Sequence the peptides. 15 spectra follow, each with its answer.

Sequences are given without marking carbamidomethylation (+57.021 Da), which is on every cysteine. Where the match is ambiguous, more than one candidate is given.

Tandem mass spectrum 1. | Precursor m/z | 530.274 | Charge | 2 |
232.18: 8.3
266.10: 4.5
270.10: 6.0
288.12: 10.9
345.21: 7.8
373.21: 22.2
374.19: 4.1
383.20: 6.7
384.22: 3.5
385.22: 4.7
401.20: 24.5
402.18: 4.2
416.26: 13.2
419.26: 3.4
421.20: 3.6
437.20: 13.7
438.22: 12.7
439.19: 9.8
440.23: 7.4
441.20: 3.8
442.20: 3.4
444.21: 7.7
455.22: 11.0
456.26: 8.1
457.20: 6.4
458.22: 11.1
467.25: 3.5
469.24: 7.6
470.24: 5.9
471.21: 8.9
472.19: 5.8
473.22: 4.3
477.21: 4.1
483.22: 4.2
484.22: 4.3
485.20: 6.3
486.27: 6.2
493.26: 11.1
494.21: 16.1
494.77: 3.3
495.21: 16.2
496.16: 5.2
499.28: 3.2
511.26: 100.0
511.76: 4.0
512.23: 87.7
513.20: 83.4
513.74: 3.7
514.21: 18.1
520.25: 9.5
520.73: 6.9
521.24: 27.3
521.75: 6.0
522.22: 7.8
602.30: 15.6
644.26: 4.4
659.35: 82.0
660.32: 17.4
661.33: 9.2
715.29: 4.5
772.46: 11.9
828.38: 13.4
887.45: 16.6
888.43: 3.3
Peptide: ATDIGADALGR - 99%
Modifications: none | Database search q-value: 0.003
Fragment ions:
232.18,y2+
266.10,y5++
270.10,b3-H2O+
288.12,b3+
345.21,y3+
373.21,a4+
383.20,b4-H2O+
401.20,b4+
402.18,b4+ iso1
416.26,y4+
444.21,y9++
458.22,b5+
495.21,y10++
511.26,b6-H2O+
521.24,parent-H2O++
602.30,y6+
644.26,b7+
659.35,y7+
660.32,y7+ iso1
715.29,b8+
772.46,y8+
828.38,b9+
887.45,y9+
888.43,y9+ iso1

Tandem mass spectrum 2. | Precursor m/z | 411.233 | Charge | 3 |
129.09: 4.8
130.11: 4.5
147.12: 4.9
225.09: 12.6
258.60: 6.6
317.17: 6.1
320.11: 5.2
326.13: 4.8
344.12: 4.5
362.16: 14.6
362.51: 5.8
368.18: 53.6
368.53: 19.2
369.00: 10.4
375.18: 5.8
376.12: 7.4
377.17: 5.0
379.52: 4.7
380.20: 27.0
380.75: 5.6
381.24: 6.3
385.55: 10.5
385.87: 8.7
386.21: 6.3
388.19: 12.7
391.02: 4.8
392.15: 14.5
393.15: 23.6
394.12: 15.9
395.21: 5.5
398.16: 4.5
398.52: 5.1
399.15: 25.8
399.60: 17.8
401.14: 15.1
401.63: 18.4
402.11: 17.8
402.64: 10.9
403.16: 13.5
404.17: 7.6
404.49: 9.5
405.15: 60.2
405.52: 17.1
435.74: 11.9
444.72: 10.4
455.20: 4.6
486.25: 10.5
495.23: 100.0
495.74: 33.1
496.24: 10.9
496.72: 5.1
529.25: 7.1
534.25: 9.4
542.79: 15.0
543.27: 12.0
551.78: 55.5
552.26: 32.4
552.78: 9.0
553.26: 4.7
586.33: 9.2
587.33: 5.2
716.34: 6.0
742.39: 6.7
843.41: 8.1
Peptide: [Acetyl]-SLTEKDKAAVK - 99%
Modifications: acetylation on the N-terminus | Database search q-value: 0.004
Fragment ions:
129.09,y1-H2O+
147.12,y1+
225.09,b2-H2O+
258.60,y5++
317.17,y3+
326.13,b3-H2O+
344.12,b3+
368.18,y10+++
380.20,y7++
388.19,y4+
405.15,parent-H2O+++
444.72,y8++
455.20,b4-H2O+
495.23,y9++
534.25,b10-H2O++
551.78,y10++
716.34,b6+

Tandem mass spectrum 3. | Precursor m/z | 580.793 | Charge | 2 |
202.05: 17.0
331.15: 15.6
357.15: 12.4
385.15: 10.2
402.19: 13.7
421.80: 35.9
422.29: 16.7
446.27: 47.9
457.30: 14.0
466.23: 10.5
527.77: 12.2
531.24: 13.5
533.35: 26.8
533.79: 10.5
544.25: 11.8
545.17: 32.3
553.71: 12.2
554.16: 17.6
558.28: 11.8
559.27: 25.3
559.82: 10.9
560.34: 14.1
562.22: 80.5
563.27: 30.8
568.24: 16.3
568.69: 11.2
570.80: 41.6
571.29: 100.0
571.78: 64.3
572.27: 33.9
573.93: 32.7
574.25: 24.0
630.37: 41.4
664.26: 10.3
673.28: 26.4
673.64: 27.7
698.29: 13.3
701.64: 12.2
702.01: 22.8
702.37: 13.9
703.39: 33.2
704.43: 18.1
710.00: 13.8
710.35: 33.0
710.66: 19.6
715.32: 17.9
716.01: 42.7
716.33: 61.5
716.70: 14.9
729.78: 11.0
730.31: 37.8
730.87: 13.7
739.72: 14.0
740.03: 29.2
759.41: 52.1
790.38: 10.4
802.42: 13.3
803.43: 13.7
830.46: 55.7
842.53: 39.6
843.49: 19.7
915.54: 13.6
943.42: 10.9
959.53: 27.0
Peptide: SNEAEAIDIAK - 99%
Modifications: none | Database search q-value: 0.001
Fragment ions:
202.05,b2+
331.15,b3+ or y3+
385.15,b4-NH3+
402.19,b4+
446.27,y4+
531.24,b5+
559.27,y5+
571.78,parent-H2O++
574.25,a6+
630.37,y6+
698.29,b7-NH3+
715.32,b7+
759.41,y7+
830.46,y8+
943.42,b9+
959.53,y9+

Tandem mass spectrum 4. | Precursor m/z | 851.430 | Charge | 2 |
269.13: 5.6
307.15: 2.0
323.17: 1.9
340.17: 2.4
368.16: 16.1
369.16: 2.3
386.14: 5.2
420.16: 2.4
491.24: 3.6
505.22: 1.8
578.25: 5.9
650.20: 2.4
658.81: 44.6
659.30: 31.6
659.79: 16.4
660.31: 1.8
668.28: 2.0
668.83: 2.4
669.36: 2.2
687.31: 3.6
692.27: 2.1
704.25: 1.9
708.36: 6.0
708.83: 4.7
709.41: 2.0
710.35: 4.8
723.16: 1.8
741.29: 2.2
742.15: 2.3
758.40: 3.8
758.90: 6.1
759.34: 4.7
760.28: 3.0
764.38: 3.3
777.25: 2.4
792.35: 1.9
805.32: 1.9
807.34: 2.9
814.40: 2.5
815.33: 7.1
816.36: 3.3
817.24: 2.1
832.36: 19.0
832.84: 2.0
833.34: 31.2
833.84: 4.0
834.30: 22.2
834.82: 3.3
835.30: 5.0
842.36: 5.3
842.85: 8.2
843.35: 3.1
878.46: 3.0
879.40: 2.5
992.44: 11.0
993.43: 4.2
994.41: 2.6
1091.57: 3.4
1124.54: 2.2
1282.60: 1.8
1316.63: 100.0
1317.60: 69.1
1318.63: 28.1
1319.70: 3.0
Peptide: GQTVPQVNNSVSALCK - 99%
Modifications: only the fixed ones | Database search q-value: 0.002
Fragment ions:
269.13,b3-H2O+
307.15,y2+
368.16,b4-H2O+
386.14,b4+
420.16,y3+
491.24,y4+
578.25,y5+
658.81,y12++
692.27,b7-H2O+
708.36,y13++
710.35,b7+
758.90,y14++
764.38,y7+
807.34,b8-NH3+
842.36,parent-H2O++
878.46,y8+
992.44,y9+
993.43,y9+ iso1
1091.57,y10+
1124.54,b11+
1282.60,b13+
1316.63,y12+
1317.60,y12+ iso1

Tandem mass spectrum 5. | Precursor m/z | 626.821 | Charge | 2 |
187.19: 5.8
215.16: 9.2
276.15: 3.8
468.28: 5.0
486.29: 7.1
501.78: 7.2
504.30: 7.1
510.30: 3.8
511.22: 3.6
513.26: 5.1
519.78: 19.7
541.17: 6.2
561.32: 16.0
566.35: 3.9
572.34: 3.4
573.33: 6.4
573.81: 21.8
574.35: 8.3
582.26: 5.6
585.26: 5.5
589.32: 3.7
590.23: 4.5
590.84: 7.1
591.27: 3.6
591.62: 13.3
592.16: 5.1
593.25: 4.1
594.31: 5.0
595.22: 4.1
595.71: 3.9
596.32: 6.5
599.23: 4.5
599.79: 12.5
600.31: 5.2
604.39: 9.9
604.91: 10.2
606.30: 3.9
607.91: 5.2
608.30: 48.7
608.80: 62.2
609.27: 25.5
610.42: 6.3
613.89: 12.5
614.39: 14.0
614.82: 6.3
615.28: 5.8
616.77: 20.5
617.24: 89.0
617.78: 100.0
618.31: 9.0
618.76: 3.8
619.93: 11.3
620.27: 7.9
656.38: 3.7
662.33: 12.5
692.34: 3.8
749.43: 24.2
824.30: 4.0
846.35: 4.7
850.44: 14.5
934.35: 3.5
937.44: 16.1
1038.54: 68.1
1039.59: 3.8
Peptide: TITSTSTGDITR - 99%
Modifications: none | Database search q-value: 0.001
Fragment ions:
187.19,a2+
215.16,b2+
276.15,y2+
519.78,y10++
561.32,y5+
573.33,b6-H2O+
617.78,parent-H2O++
662.33,y6+
692.34,b7+
749.43,y7+ or b8+
846.35,b9-H2O+
850.44,y8+
937.44,y9+
1038.54,y10+
1039.59,y10+ iso1

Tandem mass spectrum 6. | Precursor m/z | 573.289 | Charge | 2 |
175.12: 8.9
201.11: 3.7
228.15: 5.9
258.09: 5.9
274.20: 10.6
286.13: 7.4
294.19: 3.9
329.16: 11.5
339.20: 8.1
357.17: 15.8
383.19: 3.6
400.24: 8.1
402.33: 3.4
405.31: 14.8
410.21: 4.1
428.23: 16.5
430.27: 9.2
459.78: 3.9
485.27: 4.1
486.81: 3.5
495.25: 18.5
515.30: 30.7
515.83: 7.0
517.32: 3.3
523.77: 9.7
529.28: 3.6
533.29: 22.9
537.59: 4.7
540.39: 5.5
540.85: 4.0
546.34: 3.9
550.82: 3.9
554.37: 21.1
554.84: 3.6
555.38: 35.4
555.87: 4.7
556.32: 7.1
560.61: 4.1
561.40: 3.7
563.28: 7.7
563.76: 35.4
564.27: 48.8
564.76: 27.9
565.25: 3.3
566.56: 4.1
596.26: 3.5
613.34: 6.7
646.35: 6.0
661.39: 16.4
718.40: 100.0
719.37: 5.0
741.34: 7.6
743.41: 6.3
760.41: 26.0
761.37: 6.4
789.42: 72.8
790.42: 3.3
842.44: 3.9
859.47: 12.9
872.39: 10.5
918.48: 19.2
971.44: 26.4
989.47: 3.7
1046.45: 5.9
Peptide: VGAEAGQQMVR - 99%
Modifications: none | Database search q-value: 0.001
Fragment ions:
175.12,y1+
228.15,b3+
274.20,y2+
329.16,a4+
339.20,b4-H2O+
357.17,b4+
400.24,a5+
405.31,y3+
410.21,b5-H2O+
428.23,b5+
459.78,y8++
485.27,b6+
495.25,y9++
515.30,y4-H2O+
523.77,y10++
533.29,y4+
564.27,parent-H2O++
596.26,b7-NH3+
613.34,b7+
661.39,y5+
718.40,y6+
719.37,y6+ iso1
741.34,b8+
789.42,y7+
790.42,y7+ iso1
872.39,b9+
918.48,y8+
971.44,b10+
989.47,y9+
1046.45,y10+

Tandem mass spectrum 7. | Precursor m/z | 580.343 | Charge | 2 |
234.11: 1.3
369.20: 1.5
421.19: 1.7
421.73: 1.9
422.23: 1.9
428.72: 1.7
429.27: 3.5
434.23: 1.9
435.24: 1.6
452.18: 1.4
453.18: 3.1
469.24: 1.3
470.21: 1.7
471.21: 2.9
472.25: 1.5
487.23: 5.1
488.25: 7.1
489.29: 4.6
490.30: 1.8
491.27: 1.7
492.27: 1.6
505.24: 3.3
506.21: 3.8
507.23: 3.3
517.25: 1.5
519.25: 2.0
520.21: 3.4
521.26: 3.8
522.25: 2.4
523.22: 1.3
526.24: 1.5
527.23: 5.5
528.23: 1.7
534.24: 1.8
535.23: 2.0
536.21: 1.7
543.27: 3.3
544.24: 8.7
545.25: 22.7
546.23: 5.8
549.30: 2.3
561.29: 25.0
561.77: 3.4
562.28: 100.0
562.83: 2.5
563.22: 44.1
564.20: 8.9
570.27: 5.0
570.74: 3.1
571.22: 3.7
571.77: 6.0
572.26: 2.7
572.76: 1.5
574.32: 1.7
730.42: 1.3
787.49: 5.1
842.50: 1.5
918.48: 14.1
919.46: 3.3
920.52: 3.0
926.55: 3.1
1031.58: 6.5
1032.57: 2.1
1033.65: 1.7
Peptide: KIMGGVGLAVSK - 90%
Modifications: none | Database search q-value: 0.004
Fragment ions:
487.23,b5+
787.49,y9+
918.48,y10+
919.46,y10+ iso1
926.55,b10+
1031.58,y11+
1032.57,y11+ iso1

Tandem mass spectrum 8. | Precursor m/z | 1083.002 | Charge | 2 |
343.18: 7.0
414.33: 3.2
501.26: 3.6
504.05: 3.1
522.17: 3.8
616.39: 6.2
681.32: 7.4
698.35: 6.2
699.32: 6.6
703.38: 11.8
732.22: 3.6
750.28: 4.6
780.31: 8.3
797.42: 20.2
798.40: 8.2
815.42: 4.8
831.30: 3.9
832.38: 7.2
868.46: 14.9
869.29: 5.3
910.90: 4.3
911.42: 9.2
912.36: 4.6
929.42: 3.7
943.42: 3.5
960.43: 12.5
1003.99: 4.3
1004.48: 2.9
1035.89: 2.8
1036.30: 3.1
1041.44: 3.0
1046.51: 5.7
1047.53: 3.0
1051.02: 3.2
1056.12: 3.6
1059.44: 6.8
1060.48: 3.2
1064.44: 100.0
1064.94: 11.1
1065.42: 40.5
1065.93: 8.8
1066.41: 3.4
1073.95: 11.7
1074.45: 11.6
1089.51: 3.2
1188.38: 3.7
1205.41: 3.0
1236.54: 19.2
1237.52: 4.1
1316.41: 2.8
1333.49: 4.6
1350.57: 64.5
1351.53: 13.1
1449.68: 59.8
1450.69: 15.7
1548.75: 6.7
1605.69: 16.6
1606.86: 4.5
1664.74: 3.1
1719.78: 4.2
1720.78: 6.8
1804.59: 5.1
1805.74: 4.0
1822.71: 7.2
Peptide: GTGETNGVVNFEQESDSAPVK - 99%
Modifications: none | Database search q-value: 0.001
Fragment ions:
343.18,y3+
414.33,y4+
501.26,y5+
616.39,y6+
698.35,b8-H2O+
699.32,b8-NH3+
703.38,y7+
797.42,b9-H2O+
832.38,y8+
910.90,y17++
911.42,b10-H2O+
929.42,b10+
943.42,y9-NH3+
960.43,y9+
1003.99,y19++
1059.44,b11-NH3+
1060.48,b11-NH3+ iso1
1073.95,parent-H2O++
1089.51,y10+
1205.41,b12+
1236.54,y11+
1237.52,y11+ iso1
1350.57,y12+
1351.53,y12+ iso1
1449.68,y13+
1450.69,y13+ iso1
1548.75,y14+
1605.69,y15+
1606.86,y15+ iso1
1664.74,b16+
1719.78,y16+
1822.71,b18+

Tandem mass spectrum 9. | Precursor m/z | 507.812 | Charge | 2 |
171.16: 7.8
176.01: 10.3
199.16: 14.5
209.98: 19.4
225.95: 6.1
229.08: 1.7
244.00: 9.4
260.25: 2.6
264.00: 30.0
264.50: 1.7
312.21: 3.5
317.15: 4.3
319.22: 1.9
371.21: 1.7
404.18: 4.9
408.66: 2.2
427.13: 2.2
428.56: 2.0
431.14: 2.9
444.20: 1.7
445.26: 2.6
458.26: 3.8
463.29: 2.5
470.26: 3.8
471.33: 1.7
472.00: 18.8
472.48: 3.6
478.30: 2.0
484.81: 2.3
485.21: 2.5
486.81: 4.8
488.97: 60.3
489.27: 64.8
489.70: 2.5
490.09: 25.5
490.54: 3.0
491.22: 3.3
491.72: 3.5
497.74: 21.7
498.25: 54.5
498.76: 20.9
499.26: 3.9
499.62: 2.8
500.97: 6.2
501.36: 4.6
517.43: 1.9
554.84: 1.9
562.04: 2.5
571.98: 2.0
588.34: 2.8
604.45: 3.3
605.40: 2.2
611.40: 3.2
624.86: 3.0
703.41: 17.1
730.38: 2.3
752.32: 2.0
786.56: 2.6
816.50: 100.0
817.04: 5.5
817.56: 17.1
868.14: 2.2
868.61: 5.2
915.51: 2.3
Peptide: VVIDALSGLK - 99%
Modifications: none | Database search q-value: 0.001
Fragment ions:
171.16,a2+
199.16,b2+
260.25,y2+
312.21,b3+
317.15,y3+
404.18,y4+
427.13,b4+
498.25,b5+
588.34,y6+
611.40,b6+
703.41,y7+
816.50,y8+
868.61,b9+
915.51,y9+

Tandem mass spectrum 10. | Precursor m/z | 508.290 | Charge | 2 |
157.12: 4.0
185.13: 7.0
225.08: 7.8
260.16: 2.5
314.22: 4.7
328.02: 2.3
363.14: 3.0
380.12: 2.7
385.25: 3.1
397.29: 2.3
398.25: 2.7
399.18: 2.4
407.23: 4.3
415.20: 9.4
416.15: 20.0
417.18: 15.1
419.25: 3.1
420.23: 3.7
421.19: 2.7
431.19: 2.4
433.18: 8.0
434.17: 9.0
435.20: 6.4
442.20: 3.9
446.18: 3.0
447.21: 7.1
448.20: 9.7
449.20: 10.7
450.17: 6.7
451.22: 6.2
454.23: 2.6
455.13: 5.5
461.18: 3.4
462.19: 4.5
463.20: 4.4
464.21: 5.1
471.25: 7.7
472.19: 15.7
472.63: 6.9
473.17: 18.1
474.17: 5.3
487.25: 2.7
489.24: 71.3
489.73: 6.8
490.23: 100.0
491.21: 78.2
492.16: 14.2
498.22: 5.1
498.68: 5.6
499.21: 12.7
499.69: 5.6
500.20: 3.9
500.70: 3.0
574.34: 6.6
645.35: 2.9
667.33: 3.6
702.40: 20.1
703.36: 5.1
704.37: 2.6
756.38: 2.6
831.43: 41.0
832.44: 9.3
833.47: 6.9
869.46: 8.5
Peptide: AIEGASNLIK - 99%
Modifications: none | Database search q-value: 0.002
Fragment ions:
157.12,a2+
185.13,b2+
260.16,y2+
314.22,b3+
416.15,y8++
442.20,b5+
473.17,y9++
487.25,y4+
499.21,parent-H2O++
574.34,y5+
645.35,y6+
702.40,y7+
703.36,y7+ iso1
756.38,b8+
831.43,y8+
832.44,y8+ iso1
869.46,b9+

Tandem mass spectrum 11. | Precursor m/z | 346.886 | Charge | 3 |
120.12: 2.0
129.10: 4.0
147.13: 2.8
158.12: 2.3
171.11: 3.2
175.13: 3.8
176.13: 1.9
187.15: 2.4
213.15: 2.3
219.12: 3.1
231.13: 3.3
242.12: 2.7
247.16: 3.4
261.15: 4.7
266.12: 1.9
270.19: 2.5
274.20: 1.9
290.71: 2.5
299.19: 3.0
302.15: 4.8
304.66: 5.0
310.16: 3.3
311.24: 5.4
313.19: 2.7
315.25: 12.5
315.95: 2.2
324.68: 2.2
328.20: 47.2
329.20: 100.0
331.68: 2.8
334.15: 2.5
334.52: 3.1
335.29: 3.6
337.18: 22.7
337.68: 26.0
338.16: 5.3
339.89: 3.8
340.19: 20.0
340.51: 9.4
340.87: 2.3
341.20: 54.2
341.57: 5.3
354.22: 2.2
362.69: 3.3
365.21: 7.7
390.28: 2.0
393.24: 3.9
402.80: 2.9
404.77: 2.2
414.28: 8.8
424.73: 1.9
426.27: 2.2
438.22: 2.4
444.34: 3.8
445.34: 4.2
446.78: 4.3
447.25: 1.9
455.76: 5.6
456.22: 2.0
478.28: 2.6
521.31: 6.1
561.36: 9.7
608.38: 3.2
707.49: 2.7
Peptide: KVHIFVPAK - 98%
Modifications: none | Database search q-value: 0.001
Fragment ions:
120.12,imm(F)
147.13,y1+
315.25,y3+
337.18,a3+
337.68,y6++
341.20,parent-H2O+++
365.21,b3+
414.28,y4+
478.28,b4+
561.36,y5+

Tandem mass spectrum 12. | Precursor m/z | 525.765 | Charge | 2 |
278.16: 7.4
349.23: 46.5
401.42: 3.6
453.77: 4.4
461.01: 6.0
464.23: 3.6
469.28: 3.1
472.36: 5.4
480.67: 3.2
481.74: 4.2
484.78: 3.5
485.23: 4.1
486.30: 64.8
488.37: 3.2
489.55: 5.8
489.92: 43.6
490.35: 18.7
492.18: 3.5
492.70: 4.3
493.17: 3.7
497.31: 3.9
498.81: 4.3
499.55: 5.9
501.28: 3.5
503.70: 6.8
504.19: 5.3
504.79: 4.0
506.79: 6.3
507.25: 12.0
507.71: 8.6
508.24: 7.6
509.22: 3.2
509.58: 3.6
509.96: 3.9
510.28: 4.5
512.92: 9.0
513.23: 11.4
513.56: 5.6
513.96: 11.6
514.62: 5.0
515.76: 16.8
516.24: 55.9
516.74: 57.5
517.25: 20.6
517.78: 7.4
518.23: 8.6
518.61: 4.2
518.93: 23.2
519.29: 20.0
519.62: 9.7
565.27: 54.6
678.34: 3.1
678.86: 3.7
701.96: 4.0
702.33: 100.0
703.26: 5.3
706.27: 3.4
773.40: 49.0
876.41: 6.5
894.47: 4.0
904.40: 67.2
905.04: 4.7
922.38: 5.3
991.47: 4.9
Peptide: RLTDTDAMK - 99%
Modifications: none | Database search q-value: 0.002
Fragment ions:
278.16,y2+
349.23,y3+
464.23,y4+
469.28,b4-NH3+
486.30,b4+
516.74,parent-H2O++
565.27,y5+
702.33,b6+
703.26,b6+ iso1
773.40,b7+
894.47,y8+
904.40,b8+

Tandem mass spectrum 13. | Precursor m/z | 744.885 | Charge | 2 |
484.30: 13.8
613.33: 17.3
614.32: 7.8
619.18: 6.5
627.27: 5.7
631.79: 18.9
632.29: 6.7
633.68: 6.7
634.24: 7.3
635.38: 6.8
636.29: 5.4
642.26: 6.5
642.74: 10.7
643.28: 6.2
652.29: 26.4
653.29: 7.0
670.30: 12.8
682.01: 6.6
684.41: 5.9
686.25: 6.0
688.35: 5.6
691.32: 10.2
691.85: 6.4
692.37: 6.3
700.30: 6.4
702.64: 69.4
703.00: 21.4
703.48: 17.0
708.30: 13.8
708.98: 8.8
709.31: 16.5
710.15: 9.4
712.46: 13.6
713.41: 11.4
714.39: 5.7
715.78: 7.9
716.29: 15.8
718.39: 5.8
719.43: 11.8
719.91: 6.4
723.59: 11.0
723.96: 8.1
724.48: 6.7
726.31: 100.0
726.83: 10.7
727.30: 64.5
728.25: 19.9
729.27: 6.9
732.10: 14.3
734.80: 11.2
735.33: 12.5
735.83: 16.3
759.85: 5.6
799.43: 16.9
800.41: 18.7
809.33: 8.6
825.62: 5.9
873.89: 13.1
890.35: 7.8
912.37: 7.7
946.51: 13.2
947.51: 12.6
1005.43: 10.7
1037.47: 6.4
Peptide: LLGSIDVDHTQYK - 90%
Modifications: none | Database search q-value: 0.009
Fragment ions:
484.30,b5+
631.79,y11++
735.83,parent-H2O++
890.35,y7+
1005.43,y8+

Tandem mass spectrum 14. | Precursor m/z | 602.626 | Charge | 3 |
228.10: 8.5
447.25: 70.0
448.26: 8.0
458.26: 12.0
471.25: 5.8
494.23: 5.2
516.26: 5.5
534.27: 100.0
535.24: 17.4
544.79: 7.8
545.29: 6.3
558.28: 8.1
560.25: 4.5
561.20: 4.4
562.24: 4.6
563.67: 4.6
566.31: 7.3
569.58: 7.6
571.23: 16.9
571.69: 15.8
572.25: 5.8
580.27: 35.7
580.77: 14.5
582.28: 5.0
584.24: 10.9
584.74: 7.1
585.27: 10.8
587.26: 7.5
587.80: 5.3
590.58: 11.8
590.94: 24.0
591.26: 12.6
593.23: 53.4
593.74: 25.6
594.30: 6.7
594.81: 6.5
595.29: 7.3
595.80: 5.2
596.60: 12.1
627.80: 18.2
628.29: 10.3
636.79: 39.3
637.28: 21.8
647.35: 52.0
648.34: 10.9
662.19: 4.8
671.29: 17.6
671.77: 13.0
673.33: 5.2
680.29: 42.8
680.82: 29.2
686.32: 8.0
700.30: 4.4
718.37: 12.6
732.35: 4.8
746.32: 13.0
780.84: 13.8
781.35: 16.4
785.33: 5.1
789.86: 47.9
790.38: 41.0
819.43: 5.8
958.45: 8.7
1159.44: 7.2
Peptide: VQDQEGKSDTALSGNTR - 99%
Modifications: none | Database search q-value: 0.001
Fragment ions:
228.10,b2+
447.25,y4+
448.26,y4+ iso1
471.25,b4+
494.23,b9++
516.26,y5-H2O+
534.27,y5+
535.24,y5+ iso1
544.79,b10++
566.31,y11-H2O++
571.23,b11-H2O++
580.27,b11++
582.28,b5-H2O+
596.60,parent-H2O+++
627.80,b12-H2O++
636.79,b12++
647.35,y6+
648.34,y6+ iso1
671.29,b13-H2O++
680.29,b13++
718.37,y7+
732.35,y14++
780.84,y15-H2O++
785.33,b7+
789.86,y15++
819.43,y8+
1159.44,b11+

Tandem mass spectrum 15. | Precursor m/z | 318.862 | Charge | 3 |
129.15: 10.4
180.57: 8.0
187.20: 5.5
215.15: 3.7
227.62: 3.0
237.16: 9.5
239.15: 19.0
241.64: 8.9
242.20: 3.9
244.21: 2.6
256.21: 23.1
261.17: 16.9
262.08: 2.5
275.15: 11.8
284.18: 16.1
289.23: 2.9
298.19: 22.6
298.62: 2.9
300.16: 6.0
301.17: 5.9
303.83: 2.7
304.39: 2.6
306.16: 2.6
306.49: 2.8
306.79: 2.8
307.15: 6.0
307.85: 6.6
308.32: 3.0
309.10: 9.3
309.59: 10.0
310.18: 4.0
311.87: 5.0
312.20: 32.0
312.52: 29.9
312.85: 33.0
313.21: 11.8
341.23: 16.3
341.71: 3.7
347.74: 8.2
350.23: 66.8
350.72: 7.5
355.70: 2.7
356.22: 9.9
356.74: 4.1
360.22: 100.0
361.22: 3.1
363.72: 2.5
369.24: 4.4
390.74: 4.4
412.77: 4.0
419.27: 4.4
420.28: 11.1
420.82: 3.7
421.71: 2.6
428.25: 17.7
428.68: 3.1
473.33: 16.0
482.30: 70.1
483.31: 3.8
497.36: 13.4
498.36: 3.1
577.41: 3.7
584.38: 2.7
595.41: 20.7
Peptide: VRPEIVNK - 99%
Modifications: none | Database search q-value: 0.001
Fragment ions:
237.16,y4++
239.15,b2-NH3+
241.64,b4++
256.21,b2+
261.17,y2+
298.19,b5++
312.85,parent-H2O+++
341.23,y6-H2O++
347.74,b6++
350.23,y6++
360.22,y3+
361.22,y3+ iso1
428.25,y7++
473.33,y4+
482.30,b4+
483.31,b4+ iso1
595.41,b5+

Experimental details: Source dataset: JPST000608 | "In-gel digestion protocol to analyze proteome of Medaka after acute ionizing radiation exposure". Cleavage enzyme: trypsin. Fragment tolerance: 0.5 m/z.